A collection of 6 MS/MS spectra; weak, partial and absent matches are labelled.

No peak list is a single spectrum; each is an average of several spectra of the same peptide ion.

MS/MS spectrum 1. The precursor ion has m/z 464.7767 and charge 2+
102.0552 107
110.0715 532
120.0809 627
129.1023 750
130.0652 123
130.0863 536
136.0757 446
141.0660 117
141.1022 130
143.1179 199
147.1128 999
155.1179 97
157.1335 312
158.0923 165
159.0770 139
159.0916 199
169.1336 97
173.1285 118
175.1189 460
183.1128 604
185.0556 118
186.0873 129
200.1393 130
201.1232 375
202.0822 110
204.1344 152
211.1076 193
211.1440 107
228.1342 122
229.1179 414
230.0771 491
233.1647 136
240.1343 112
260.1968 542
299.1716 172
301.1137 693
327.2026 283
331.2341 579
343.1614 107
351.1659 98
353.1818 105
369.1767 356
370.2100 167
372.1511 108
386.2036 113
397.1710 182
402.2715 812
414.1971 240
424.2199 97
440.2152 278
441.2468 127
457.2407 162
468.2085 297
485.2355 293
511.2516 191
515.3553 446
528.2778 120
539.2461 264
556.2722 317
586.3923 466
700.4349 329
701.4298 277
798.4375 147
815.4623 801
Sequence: LN(deam)NALAAIK
Chance of being right: 55%
Runners-up: LNN(deam)ALAAIK (45%)
Same sequence; the site is what is uncertain.
Protein match: ABC transporter arginine-binding protein 1 (artJ, P30860)
Explained peaks for the first candidate: 129.1023 = y1-H2O; 130.0863 = y1-NH3; 147.1128 = y1; 201.1232 = a2; 211.1076 = b2-H2O; 229.1179 = b2; 260.1968 = y2; 299.1716 = internal NAL; 301.1137 = internal N(deam)NA; 327.2026 = internal ALAA; 331.2341 = y3; 343.1614 = b3; 370.2100 = internal NALA; 386.2036 = a4; 397.1710 = b4-NH3; 402.2715 = y4; 414.1971 = b4; 515.3553 = y5; 586.3923 = y6; 700.4349 = y7; 701.4298 = y7 M+1; 798.4375 = y8-NH3; 815.4623 = y8

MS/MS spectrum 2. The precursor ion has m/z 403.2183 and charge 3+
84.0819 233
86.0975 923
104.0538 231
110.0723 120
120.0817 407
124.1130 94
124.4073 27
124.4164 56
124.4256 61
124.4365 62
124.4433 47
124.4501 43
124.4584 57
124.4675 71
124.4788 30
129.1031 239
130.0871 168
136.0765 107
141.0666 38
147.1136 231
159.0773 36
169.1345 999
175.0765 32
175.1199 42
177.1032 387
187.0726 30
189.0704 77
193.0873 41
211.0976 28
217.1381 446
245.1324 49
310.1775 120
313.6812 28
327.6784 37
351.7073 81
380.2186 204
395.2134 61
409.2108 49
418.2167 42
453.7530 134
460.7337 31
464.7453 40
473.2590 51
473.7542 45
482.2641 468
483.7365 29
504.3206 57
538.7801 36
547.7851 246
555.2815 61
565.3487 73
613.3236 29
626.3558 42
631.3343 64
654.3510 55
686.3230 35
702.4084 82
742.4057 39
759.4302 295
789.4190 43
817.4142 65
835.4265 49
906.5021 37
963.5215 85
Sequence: LMGFGHRVYK
Chance of being right: 99%
Calculated mass: 1206.6332 Da; Protein match: Citrate synthase (gltA, P0ABH7)
Explained peaks: 84.0819 = imm K-NH3; 86.0975 = imm L/I; 104.0538 = imm M; 110.0723 = imm H; 120.0817 = imm F; 129.1031 = y1-H2O; 130.0871 = y1-NH3; 136.0765 = imm Y; 147.1136 = y1; 189.0704 = internal MG; 217.1381 = a2; 245.1324 = b2; 310.1775 = y2; 351.7073 = y5++; 380.2186 = y6++; 453.7530 = y7++; 473.7542 = y8-NH3++; 482.2641 = y8++; 547.7851 = y9++; 565.3487 = y4; 702.4084 = y5; 742.4057 = y6-NH3; 759.4302 = y6; 906.5021 = y7; 963.5215 = y8

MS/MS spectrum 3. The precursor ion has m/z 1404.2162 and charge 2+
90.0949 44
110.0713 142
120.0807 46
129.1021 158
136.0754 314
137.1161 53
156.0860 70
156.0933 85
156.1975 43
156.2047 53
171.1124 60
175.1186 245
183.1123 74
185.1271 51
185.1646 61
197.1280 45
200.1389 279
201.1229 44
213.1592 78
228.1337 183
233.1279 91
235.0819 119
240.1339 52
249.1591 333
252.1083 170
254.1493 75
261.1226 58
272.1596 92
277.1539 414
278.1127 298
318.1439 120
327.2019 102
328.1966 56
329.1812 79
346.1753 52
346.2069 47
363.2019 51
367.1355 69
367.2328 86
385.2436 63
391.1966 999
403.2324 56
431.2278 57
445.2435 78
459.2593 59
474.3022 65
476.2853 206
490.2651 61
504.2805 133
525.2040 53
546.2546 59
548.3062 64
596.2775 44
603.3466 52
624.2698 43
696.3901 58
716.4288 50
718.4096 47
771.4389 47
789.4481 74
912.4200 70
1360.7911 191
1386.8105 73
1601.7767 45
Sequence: LYNIVPYGIDATGHIDYADLEKQAK
Chance of being right: 90%
Calculated mass: 2806.4178 Da; Protein match: Serine hydroxymethyltransferase (glyA, P0A825)
Explained peaks: 110.0713 = imm H; 129.1021 = y1-H2O; 136.0754 = imm Y; 200.1389 = y2-H2O; 201.1229 = y2-NH3; 249.1591 = a2; 277.1539 = b2; 318.1439 = internal PYG; 327.2019 = internal NIV; 328.1966 = y3-H2O; 329.1812 = y3-NH3; 346.2069 = y3; 363.2019 = a3; 391.1966 = b3; 431.2278 = internal PYGI; 474.3022 = y4; 476.2853 = a4; 490.2651 = internal YNIV; 504.2805 = b4; 546.2546 = internal PYGID; 603.3466 = b5; 716.4288 = y6

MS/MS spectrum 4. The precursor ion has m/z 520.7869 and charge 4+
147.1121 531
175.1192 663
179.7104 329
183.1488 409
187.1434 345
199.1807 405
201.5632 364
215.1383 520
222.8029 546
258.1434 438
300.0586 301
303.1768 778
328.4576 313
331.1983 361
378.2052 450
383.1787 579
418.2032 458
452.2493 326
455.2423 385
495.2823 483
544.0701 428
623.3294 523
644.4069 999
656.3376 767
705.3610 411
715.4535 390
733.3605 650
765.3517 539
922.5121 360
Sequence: LTPPAGKPMPIVIPSYN(deam)GAR
Chance of being right: 90%
Calculated mass: 2079.1187 Da; Protein match: Uncharacterized protein YbiB (ybiB, P30177)
Explained peaks: 175.1192 = y1; 187.1434 = a2; 215.1383 = b2; 303.1768 = y3; 383.1787 = y7++; 418.2032 = y4; 765.3517 = y7

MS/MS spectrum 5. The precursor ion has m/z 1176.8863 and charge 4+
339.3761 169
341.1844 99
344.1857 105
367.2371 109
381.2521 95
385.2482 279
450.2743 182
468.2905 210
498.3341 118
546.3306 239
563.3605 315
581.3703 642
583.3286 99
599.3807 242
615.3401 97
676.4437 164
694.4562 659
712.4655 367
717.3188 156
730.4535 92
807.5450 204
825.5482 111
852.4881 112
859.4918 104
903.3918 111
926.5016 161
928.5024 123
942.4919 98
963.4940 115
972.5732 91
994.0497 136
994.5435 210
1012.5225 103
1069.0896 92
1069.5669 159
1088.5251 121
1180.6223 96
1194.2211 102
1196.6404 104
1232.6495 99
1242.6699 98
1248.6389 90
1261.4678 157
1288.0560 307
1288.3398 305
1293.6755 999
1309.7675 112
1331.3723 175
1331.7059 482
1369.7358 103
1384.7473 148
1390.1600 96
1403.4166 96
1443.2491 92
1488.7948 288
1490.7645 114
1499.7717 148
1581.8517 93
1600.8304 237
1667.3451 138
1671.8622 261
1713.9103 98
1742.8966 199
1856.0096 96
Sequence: LSLALTLIPSGVN(deam)FDADENDPVKLLIVLAATDSTSHIEAISQLAK
Chance of being right: 75%
Runners-up: LSLALTLIPSGVNFDADEN(deam)DPVKLLIVLAATDSTSHIEAISQLAK (15%)
Same sequence; the site is what is uncertain.
Explained peaks for the first candidate: 341.1844 = internal PSGV; 367.2371 = b4-H2O; 385.2482 = b4; 498.3341 = b5; 546.3306 = y5; 581.3703 = b6-H2O; 599.3807 = b6; 694.4562 = b7-H2O; 712.4655 = b7; 730.4535 = y7; 807.5450 = b8-H2O; 825.5482 = b8; 859.4918 = y8; 928.5024 = y18++; 972.5732 = y9; 1180.6223 = y33+++; 1232.6495 = y35+++; 1309.7675 = y25++; 1331.7059 = y38+++; 1384.7473 = y13; 1488.7948 = y28++; 1499.7717 = y14; 1581.8517 = y30++; 1600.8304 = y15; 1671.8622 = y16; 1742.8966 = y17; 1856.0096 = y18

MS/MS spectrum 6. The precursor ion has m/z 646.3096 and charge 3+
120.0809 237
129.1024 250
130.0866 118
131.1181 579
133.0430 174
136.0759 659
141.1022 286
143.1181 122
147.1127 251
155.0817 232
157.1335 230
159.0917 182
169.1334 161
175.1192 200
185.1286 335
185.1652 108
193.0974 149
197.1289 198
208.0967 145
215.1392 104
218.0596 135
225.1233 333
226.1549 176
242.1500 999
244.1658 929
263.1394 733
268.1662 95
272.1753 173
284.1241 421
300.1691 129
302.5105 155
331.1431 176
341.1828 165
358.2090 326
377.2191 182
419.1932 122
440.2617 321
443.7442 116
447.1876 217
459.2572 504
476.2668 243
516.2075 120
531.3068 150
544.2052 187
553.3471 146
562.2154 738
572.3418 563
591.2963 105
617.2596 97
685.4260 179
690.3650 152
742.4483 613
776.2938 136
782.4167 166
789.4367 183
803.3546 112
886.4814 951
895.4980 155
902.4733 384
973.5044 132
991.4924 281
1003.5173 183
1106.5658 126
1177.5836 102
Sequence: LQPGEYDMTC(cam)GLLTNPK
Chance of being right: 99%
Calculated mass: 1935.9070 Da; Protein match: Iron uptake system component EfeO (efeO, P0AB24)
Explained peaks: 129.1024 = y1-H2O; 130.0866 = y1-NH3; 133.0430 = imm C(cam); 136.0759 = imm Y; 147.1127 = y1; 225.1233 = b2-NH3; 226.1549 = y2-H2O; 242.1500 = b2; 244.1658 = y2; 284.1241 = internal PGE; 331.1431 = internal C(cam)GL; 341.1828 = y3-NH3; 358.2090 = y3; 447.1876 = internal PGEY; 459.2572 = y4; 562.2154 = internal PGEYD; 572.3418 = y5; 685.4260 = y6; 742.4483 = y7; 803.3546 = b7; 902.4733 = y8; 1003.5173 = y9

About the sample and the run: Species: Escherichia coli. Fragmentation method: HCD.